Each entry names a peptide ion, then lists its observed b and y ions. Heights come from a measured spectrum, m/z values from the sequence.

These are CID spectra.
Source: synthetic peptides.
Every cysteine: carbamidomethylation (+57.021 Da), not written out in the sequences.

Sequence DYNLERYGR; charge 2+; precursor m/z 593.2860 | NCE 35
(175.119, 1) (y1), (232.140, 1) (y2), (276.156, 4) (y4 2+), (279.098, 1) (b2), (340.677, 1) (y5 2+)
(393.140, 2) (b3), (395.204, 4) (y3), (396.188, 1) (b6 2+), (397.219, 1) (y6 2+), (454.241, 2) (y7 2+)
(506.225, 1) (b4), (506.230, 1) (b8 2+), (535.773, 100) (y8 2+), (551.305, 4) (y4), (635.267, 1) (b5)
(680.347, 1) (y5), (791.368, 1) (b6), (793.432, 1) (y6), (907.474, 1) (y7), (954.432, 1) (b7)
(1011.453, 2) (b8)

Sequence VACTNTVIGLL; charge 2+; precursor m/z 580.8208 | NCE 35
(171.113, 2) (b2), (245.186, 11) (y2), (302.207, 41) (y3), (331.143, 3) (b3), (415.292, 41) (y4)
(432.191, 5) (b4), (514.360, 23) (y5), (546.234, 43) (b5), (615.408, 16) (y6), (647.282, 9) (b6)
(729.451, 19) (y7), (746.350, 32) (b7), (859.434, 100) (b8), (916.456, 83) (b9), (1029.540, 31) (b10)

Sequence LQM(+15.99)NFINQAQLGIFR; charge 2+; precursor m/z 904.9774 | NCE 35
(322.187, 23) (y2), (389.185, 3) (b3), (435.271, 8) (y3), (492.293, 53) (y4), (503.228, 4) (b4)
(580.333, 1) (y10 2+), (605.377, 51) (y5), (650.297, 16) (b5), (710.888, 1) (y12 2+), (733.436, 37) (y6)
(763.381, 21) (b6), (804.473, 41) (y7), (848.435, 6) (y14 2+), (877.424, 15) (b7), (932.531, 24) (y8)
(1005.482, 10) (b8), (1046.574, 100) (y9), (1076.519, 14) (b9), (1159.658, 46) (y10), (1204.578, 16) (b10)
(1306.727, 11) (y11), (1317.662, 22) (b11), (1374.683, 5) (b12), (1420.770, 14) (y12), (1487.767, 16) (b13)
(1567.805, 7) (y13), (1634.836, 6) (b14)

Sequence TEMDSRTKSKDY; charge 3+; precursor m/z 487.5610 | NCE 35
(182.081, 1) (y1), (213.105, 1) (y3 2+), (231.098, 12) (b2), (256.621, 1) (y4 2+), (297.108, 1) (y2)
(320.669, 1) (y5 2+), (360.653, 1) (b6 2+), (362.138, 1) (b3), (371.193, 1) (y6 2+), (411.177, 3) (b7 2+)
(425.203, 1) (y3), (449.243, 1) (y7 2+), (477.165, 3) (b4), (492.759, 8) (y8 2+), (512.235, 1) (y4)
(518.740, 1) (b9 2+), (550.273, 12) (y9 2+), (564.197, 1) (b5), (582.788, 2) (b10 2+), (615.793, 100) (y10 2+)
(640.301, 2) (b11 2+), (640.330, 2) (y5), (680.314, 6) (y11 2+), (720.298, 1) (b6), (741.378, 1) (y6)
(821.346, 1) (b7), (949.441, 1) (b8), (984.511, 1) (y8), (1036.473, 1) (b9), (1099.538, 1) (y9)